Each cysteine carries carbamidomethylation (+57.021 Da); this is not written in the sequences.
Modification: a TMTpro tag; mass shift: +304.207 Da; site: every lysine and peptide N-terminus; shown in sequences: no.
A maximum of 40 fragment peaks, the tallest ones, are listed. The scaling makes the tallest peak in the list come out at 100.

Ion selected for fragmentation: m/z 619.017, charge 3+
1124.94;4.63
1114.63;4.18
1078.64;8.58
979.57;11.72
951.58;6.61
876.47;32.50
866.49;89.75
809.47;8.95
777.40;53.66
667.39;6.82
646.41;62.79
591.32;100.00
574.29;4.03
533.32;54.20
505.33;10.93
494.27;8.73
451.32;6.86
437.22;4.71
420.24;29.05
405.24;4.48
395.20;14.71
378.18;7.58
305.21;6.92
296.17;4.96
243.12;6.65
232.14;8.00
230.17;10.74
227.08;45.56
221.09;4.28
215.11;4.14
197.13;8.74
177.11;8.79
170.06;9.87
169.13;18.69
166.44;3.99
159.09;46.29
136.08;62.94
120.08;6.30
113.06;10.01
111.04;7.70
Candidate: DLIYGIVWPVYGR 0.99
Modified residues: only the fixed ones; Elemental formula: C84[13C]7H136N18[15N]2O21; Theoretical neutral mass: 1854.0364 Da; Backbone bonds with an ion: 11 of 12; Observed mass: 1854.029 Da; Residues the ladder does not order: G12-R13
Identified fragments: {"y(5)": 591.32, "b(5)": 866.49, "imm(Y)": 136.08, "b(3)": 646.41, "b(2)": 533.32, "y(6)": 777.40, "imm(W)": 159.09, "y(7)": 876.47, "b(1)": 420.24, "int(PV-CO)": 169.13, "y(3)": 395.20, "b(6)": 979.57, "a(2)": 505.33, "b(4)": 809.47, "int(PV)": 197.13, "y(4)": 494.27, "b(7)": 1078.64, "y(2)": 232.14, "y(3)-NH3": 378.18, "tag ion": 305.21, "a(6)": 951.58, "y(5)++": 296.17, "int(YG)": 221.09, "y(2)-NH3": 215.11, "y(5)-NH3": 574.29}

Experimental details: Protein cleavage by trypsin. MS used: Orbitrap Exploris 480. Multiply charged fragments may be listed at their singly charged m/z, since the data were charge-deconvoluted.